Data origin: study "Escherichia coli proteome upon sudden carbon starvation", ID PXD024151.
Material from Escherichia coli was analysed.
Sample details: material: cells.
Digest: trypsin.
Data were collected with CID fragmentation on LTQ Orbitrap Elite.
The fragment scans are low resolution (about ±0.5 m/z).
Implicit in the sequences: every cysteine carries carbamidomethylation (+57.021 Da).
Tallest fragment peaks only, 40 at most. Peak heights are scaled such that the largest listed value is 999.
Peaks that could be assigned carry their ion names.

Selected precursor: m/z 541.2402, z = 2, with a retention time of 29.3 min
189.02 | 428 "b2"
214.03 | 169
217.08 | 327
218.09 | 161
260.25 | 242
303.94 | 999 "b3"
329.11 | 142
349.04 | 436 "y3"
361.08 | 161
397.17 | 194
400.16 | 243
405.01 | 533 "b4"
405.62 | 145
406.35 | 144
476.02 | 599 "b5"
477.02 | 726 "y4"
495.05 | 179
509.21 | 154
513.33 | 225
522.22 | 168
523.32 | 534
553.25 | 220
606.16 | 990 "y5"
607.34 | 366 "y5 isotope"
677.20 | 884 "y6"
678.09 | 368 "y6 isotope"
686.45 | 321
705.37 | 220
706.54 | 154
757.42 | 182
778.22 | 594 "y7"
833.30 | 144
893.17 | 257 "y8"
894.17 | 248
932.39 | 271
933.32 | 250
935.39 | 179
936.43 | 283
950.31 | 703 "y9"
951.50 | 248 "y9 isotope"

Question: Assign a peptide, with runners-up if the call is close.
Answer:
- MGDTAEQMAK, probability 99%